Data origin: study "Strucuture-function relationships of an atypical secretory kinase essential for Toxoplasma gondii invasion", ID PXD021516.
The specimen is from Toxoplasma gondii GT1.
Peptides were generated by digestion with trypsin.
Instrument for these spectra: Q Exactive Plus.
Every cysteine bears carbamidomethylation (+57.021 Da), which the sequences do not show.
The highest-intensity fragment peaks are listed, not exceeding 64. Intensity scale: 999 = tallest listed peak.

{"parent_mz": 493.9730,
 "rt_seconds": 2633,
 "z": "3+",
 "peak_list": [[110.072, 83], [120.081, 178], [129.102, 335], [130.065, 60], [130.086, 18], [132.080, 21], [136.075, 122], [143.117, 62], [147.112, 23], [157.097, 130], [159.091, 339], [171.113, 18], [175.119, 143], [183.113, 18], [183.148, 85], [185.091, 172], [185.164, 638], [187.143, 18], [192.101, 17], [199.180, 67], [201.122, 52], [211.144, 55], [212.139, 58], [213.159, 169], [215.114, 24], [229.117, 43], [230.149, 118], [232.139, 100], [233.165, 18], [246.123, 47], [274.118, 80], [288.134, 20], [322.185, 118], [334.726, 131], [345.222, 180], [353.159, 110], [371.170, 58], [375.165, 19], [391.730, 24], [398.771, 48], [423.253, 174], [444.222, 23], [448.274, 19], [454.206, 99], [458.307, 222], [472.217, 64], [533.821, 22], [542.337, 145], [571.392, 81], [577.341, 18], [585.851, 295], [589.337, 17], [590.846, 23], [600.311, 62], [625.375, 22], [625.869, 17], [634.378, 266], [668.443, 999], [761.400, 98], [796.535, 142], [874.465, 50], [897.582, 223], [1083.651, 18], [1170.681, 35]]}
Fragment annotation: 143.117 IG-CO internal; 157.097 PS-CO internal; 159.091 W immonium; 171.113 IG internal; 175.119 y1; 183.148 PI-CO internal; 185.091 PS internal; 185.164 a2; 211.144 PI internal; 212.139 TK-H2O internal; 213.159 b2; 215.114 y2-NH3; 230.149 TK internal; 232.139 y2; 246.123 SW-CO internal; 274.118 SW internal; 288.134 WT internal; 334.726 y6²⁺; 345.222 y3; 353.159 PSW-H2O internal; 371.170 PSW internal; 375.165 SWT internal; 398.771 y7²⁺; 423.253 y11³⁺; 458.307 y4; 472.217 PSWT internal; 533.821 y9-NH3²⁺; 542.337 y9²⁺; 571.392 y5; 577.341 y10-NH3²⁺; 585.851 y10²⁺; 600.311 PSWTK internal; 625.375 y11-H2O²⁺; 625.869 y11-NH3²⁺; 634.378 y11²⁺; 668.443 y6; 796.535 y7; 897.582 y8
Possible sequences:
#1 LVPSWTKPIIIGR	very high
Modified residues: none | Molecular formula: C71H118N18O16 | Monoisotopic mass: 1478.8973 Da | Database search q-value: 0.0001